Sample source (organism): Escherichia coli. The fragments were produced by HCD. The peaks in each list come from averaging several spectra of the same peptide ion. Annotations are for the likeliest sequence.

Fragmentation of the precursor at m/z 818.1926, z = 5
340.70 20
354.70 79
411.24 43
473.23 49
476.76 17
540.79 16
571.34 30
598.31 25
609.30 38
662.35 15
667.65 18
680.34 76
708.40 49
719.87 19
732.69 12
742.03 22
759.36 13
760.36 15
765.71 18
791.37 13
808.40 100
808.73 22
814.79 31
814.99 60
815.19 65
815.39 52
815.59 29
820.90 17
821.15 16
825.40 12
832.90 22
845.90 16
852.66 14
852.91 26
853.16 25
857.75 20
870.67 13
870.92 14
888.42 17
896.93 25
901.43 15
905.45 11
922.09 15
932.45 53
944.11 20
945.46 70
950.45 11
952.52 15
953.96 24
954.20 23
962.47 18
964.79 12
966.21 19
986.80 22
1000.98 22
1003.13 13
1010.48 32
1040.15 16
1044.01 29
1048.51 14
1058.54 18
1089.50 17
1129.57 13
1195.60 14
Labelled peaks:
| m/z | ion |
|---|---|
| 609.30 | y5 |
| 680.34 | y6 |
| 808.40 | y7 |
| 945.46 | y8 |
| 473.23 | y8++ |
| 1058.54 | y9 |
| 1129.57 | y10 |
| 759.36 | y13++ |
| 832.90 | y14++ |
| 896.93 | y15++ |
| 932.45 | y16++ |
| 1000.98 | y17++ |
| 667.65 | y17+++ |
| 922.09 | y23+++ |
| 964.79 | y24+++ |
| 1003.13 | y25+++ |
| 1089.50 | y27+++ |
| 571.34 | b5 |
| 708.40 | b6 |
| 354.70 | b6++ |
| 411.24 | b7++ |
| 952.52 | b8 |
| 476.76 | b8++ |
| 540.79 | b9++ |
| 1195.60 | b10 |
| 598.31 | b10++ |
| 662.35 | b11++ |
| 719.87 | b12++ |
| 905.45 | b15++ |
| 962.47 | b16++ |
| 1044.01 | b17++ |
| 742.03 | b18+++ |
| 765.71 | b19+++ |
| 944.11 | b23+++ |
| 986.80 | b24+++ |
| 1010.48 | b25+++ |
| 791.37 | y7-NH3 |
| 888.42 | y15-NH3++ |
| 953.96 | b16-NH3++ |
| 814.79 | prec-NH3^5 |
| 814.99 | prec-NH3^5 isotope |
| 815.19 | prec-NH3^5 2nd isotope |
| 815.39 | prec-NH3^5 3rd isotope |
Proposed peptide: ARPFVHIMQDKDIEENYHAQFMEQALHQAGFETR
Estimated probability: 0.99
Modifications: none | Calculated mass: 4085.9265 Da | Cleavages seen: 22 of 33 | From protein: Bifunctional glutathionylspermidine synthetase/amidase (gss, P0AES0) | Location: 378-411 | Taxon: Escherichia coli